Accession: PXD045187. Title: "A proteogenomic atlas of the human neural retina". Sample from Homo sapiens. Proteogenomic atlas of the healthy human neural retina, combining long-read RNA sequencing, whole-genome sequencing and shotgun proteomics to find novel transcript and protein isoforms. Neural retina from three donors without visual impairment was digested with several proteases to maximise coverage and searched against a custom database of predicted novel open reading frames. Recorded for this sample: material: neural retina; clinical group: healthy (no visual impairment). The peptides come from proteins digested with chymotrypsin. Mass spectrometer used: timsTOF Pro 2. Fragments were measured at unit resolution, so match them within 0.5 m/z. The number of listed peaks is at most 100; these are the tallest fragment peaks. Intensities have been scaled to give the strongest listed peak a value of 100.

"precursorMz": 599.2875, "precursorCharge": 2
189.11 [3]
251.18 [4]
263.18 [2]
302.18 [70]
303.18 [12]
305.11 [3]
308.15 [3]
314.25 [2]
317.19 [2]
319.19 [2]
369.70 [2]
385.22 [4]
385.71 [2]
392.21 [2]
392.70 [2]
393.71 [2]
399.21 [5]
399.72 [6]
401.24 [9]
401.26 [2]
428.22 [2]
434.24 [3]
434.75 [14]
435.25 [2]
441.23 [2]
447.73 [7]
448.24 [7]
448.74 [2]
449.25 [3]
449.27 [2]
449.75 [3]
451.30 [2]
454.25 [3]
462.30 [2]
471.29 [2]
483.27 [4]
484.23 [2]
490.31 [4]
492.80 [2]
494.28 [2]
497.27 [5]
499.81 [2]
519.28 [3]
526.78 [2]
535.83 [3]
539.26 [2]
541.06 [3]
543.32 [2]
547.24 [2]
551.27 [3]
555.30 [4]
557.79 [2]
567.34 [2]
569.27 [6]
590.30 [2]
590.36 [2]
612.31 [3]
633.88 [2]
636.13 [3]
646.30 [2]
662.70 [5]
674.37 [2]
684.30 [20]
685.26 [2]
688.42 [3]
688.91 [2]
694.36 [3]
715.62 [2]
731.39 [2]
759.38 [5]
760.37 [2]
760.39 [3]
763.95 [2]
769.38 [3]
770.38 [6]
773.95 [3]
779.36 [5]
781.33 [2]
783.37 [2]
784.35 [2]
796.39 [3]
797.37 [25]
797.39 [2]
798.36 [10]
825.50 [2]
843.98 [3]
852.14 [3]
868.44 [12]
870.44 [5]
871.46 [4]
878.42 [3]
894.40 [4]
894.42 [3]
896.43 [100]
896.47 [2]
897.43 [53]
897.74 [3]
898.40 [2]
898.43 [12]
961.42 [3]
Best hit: HGMKDDIVPW, probability 99%
Modifications: none
Monoisotopic mass: 1196.5648 Da
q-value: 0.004
Source protein: Palmitoyl-protein thioesterase ABHD10, mitochondrial (ABHD10, Q9NUJ1)
Protein's organism: Homo sapiens
Measured neutral mass: 1196.560 Da
Order taken from the database: H1-K4, P9-W10
Fragment ions: 302.18 (y2), 401.24 (y3), 454.25 (b4), 569.27 (b5), 684.30 (b6), 797.37 (b7), 896.43 (b8), 308.15 (b3-18), 551.27 (b5-18), 779.36 (b7-18), 878.42 (b8-18), 868.44 (a8), 685.26 (b6 isotope)